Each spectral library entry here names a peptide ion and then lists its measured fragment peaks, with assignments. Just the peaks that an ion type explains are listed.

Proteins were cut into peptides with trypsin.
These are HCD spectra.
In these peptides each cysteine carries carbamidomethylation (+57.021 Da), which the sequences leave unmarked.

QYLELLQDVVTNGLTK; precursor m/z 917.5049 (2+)
147.113	7	y1
199.180	7	internal LL-CO
215.139	7	internal LT
227.175	7	internal LL
243.134	37	internal LE
248.160	18	y2
249.160	9	internal YL-CO
264.134	49	a2
274.119	18	b2-H2O
275.103	7	b2-NH3
277.155	9	internal YL
292.129	43	b2
356.218	16	internal LEL
387.202	12	b3-H2O
388.186	40	b3-NH3
405.213	37	b3
406.197	15	internal YLE
418.266	20	y4
516.245	26	b4-H2O
517.229	53	b4-NH3
519.281	8	internal YLEL
532.308	19	y5
534.256	29	b4
629.329	15	b5-H2O
630.313	24	b5-NH3
633.356	60	y6
647.340	19	b5
732.424	53	y7
742.411	8	b6-H2O
760.423	10	b6
831.492	30	y8
908.495	49	precursor-H2O^2+
946.519	78	y9
985.498	10	b8-H2O
1056.567	12	y10-H2O
1057.552	43	y10-NH3
1074.577	98	y10
1084.566	9	b9-H2O
1170.635	9	y11-NH3
1187.661	100	y11
1300.744	54	y12
1411.772	7	y13-H2O
1412.765	8	y13-NH3
1429.786	46	y13
1542.870	42	y14
Confidence: near certain

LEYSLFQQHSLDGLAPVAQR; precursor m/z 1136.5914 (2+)
175.119	15	y1
243.134	13	b2
303.177	8	y2
374.214	19	y3
406.197	7	b3
475.218	15	b4-H2O
493.229	12	b4
553.309	8	y5-NH3
570.335	82	y5
578.318	7	a5
588.302	9	b5-H2O
606.313	8	b5
632.344	5	y12^2+
641.372	44	y6
735.370	5	b6-H2O
751.397	5	y14-H2O^2+
751.893	9	y14-NH3^2+
753.381	7	b6
754.457	5	y7
760.401	6	y14^2+
811.478	100	y8
825.428	5	y15-NH3^2+
833.936	19	y15^2+
881.440	6	b7
890.478	10	y16^2+
925.486	4	y17-NH3^2+
926.505	33	y9
933.994	12	y17^2+
1007.017	5	y18-NH3^2+
1009.498	10	b8
1015.526	22	y18^2+
1039.589	30	y10
1080.047	4	y19^2+
1118.566	10	a9
1126.621	77	y11
1128.081	40	precursor-NH3^2+
1129.536	4	b9-NH3
1146.557	19	b9
1215.579	4	b10-H2O
1233.588	12	b10
1245.669	4	y12-H2O
1263.678	82	y12
1328.660	6	b11-H2O
1346.672	7	b11
1373.727	6	y13-H2O
1374.714	15	y13-NH3
1391.736	38	y13
1444.683	5	b12-NH3
1461.699	30	b12
1502.770	12	y14-NH3
1518.717	5	b13
1519.794	32	y14
1603.808	6	a14
1631.809	20	b14
1666.862	27	y15
1685.823	5	b15-NH3
1702.840	28	b15
1898.956	4	b17
Confidence: near certain

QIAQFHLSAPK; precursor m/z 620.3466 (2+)
120.081	9	imm. F
129.102	19	y1-H2O
147.113	17	y1
200.103	12	internal AQ
214.155	69	a2
224.139	12	b2-H2O
225.123	5	b2-NH3
226.155	15	y2-H2O
242.150	18	b2
244.165	80	y2
295.176	6	b3-H2O
296.160	11	b3-NH3
313.187	16	b3
315.202	17	y3
402.234	22	y4
409.220	5	internal HLSA
424.219	10	b4-NH3
455.250	7	y8-H2O^2+
455.744	6	y8-NH3^2+
499.774	18	y9^2+
515.318	19	y5
556.316	5	y10^2+
611.340	99	precursor-H2O^2+
652.377	35	y6
707.362	9	b6-H2O
708.345	14	b6-NH3
799.445	42	y7
821.430	15	b7-NH3
907.477	7	b8-H2O
908.462	12	b8-NH3
910.477	6	y8-NH3
927.503	23	y8
978.513	15	b9-H2O
979.502	17	b9-NH3
996.526	5	b9
998.540	100	y9
Confidence: near certain

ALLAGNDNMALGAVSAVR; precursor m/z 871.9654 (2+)
157.133	17	a2
175.119	13	y1
185.128	39	b2
230.077	18	internal ND
298.212	41	b3
313.187	6	internal ALGA
315.166	11	internal GAVS
345.224	6	y3
358.135	4	internal AGND
369.249	8	b4
432.256	31	y4
531.324	19	y5
602.361	12	y6
659.383	85	y7
687.842	8	y14^2+
772.466	63	y8
779.901	5	y16^2+
843.504	86	y9
883.398	6	b9-NH3
900.424	7	b9
974.543	32	y10
1088.586	45	y11
1203.613	36	y12
1300.627	5	y13-NH3
1317.654	34	y13
1357.651	12	y14-NH3
1374.676	100	y14
1428.691	9	y15-NH3
1445.712	55	y15
1558.797	9	y16
Confidence: near certain